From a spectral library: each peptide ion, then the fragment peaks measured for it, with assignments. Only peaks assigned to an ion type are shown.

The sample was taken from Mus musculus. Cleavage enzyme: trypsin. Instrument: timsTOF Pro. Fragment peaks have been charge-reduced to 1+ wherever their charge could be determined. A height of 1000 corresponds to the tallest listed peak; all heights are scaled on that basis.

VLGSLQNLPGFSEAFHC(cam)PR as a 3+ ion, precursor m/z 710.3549
258.143 36 "int LGS"
339.200 27 "b4-H2O"
432.198 50 "y3"
469.273 54 "int LQNL"
569.258 62 "y4"
589.264 28 "int PGFSEA"
716.329 91 "y5"
787.362 90 "y6"
916.408 36 "y7"
958.955 86 "y17^2+"
979.549 58 "b10"
1003.439 108 "y8"
1015.507 47 "y18^2+"
1207.526 151 "y10"
1304.580 1000 "y11"
1417.671 180 "y12"
1531.707 50 "y13"
1659.774 55 "y14"
1755.825 36 "y15-NH3"
Conf.: near certain

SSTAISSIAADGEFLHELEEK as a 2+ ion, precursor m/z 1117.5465
347.154 57 "b4"
460.239 70 "b5"
529.257 20 "b6-H2O"
547.273 29 "b6"
616.296 44 "b7-H2O"
647.318 12 "y5"
729.375 38 "b8-H2O"
784.383 73 "y6"
818.432 26 "b9"
1004.507 12 "b11"
1108.540 28 "precursor-H2O^2+"
1230.608 49 "y10"
1345.624 35 "y11"
1416.667 19 "y12"
1487.719 16 "y13"
1958.966 30 "b19"
2234.085 1000 "precursor"
Conf.: near certain